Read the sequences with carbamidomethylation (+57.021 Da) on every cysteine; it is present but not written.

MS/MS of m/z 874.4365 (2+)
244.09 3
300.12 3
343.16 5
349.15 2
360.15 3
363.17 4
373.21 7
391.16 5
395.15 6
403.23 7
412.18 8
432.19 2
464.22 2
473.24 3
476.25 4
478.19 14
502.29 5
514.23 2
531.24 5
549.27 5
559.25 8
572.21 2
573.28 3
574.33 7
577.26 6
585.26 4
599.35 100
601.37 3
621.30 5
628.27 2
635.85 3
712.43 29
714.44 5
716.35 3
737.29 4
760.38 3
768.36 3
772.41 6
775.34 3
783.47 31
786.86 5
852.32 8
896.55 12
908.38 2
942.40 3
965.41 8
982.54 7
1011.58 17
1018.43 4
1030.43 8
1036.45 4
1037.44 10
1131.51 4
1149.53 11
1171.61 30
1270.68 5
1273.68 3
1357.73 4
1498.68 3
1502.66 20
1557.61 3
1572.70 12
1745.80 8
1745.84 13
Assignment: GADFSVCDIALPVEVR
Conf.: 99%
Other possibilities: none found
Elemental formula: C76H122N20O25S; Monoisotopic mass: 1746.8611 Da; Mass error: -1.5 ppm; Explained intensity: 63%; Bonds covered: 11 of 15; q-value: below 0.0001; Species: Caulobacter vibrioides; Observed mass: 1746.858 Da; Order taken from the database: G1-D3, E14-R16
Explained peaks: y3 403.23, y4 502.29, y5 599.35, y6 712.43, y7 783.47, y8 896.55, y9 1011.58, y10 1171.61, y11 1270.68, y11++ 635.85, y12 1357.73, b3 244.09, b4 391.16, b5 478.19, b6 577.26, b7 737.29, b8 852.32, b9 965.41, b10 1036.45, b11 1149.53, b6-H2O 559.25, b10-H2O 1018.43, b11-H2O 1131.51, a4 363.17, a6 549.27

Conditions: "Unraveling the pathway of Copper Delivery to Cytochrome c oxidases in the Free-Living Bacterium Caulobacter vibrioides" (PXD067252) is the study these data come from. This one is from Caulobacter vibrioides NA1000. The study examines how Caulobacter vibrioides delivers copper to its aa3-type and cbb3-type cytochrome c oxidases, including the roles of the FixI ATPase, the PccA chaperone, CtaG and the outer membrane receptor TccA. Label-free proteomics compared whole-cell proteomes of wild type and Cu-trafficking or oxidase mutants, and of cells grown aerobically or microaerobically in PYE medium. Sample details: strain: NA1000; material: whole cells. Proteins were cut into peptides with trypsin. Recorded on timsTOF Pro.